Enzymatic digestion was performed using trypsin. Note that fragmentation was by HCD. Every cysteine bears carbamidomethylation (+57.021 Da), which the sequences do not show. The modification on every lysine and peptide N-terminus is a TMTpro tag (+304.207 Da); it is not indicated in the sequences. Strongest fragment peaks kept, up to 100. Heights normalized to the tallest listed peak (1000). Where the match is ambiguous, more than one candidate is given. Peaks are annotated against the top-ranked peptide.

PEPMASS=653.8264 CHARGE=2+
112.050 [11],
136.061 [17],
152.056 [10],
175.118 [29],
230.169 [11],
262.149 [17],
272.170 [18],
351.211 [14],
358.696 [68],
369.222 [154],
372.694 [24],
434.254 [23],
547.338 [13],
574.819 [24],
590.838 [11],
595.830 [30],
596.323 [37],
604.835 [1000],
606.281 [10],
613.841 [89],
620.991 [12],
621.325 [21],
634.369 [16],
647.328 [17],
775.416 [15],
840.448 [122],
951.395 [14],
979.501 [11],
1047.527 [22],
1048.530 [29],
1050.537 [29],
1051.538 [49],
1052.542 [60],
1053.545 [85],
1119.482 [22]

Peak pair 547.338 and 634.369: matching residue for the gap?
Gap 87.031: serine (S), residue mass 87.032.

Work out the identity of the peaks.
y1 175.118, y2 272.170, y3 369.222, b1 434.254, b2 547.338, b3 634.369, y3-H2O 351.211, y7-H3PO4 775.416, b5-H3PO4 840.448, parent-H3PO4++ 604.835

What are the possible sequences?
ELSHS[Phospho]PPR
Est. probability: 99%

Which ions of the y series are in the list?
y1, y2 and y3.